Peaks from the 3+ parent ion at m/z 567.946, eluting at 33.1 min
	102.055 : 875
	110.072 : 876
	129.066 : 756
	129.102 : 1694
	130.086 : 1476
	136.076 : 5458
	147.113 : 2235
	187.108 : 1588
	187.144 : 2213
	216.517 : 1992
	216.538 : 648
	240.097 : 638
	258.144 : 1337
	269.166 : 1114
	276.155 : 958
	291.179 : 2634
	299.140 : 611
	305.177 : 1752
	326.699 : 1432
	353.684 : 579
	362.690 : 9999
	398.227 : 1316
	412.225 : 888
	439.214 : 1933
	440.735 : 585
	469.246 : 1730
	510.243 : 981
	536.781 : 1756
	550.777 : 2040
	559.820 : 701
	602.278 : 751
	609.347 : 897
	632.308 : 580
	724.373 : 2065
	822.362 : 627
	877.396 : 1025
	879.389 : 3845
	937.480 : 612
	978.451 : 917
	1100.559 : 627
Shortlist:
- TIRTHDVGGYYYEK 99%
Chemical formula: C77H112N20O24
Backbone bonds with an ion: 9 of 13
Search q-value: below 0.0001
Source protein: Microtubule-associated protein 1B (Map1b, P14873)
Protein's organism: Mus musculus
Order not shown by the fragments: T1-H5
Ion assignments:
ion	m/z
immonium E	102.055
immonium H	110.072
y1-H2O+	129.102
y1-NH3+	130.086
immonium Y	136.076
y1+	147.113
a2+	187.144
y2-H2O+	258.144
y2+	276.155
b5++	305.177
b6-H2O++	353.684
b6++	362.690
b7++	412.225
y3+	439.214
b8++	440.735
b9++	469.246
internal RTHD	510.243
b10++	550.777
y4+	602.278
b5+	609.347
b11++	632.308
b6+	724.373
y6+	822.362
y7+	879.389
b9+	937.480
y8+	978.451

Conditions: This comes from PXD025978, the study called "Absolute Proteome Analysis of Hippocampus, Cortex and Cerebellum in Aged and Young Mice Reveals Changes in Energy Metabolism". This one is from Mus musculus. Conditions of this sample: strain: C57BL/10J; extract: SDS lysate, MED FASP LysC and trypsin digest. The peptides result from digestion with trypsin. Which instrument and fragmentation? Q Exactive HF and HCD.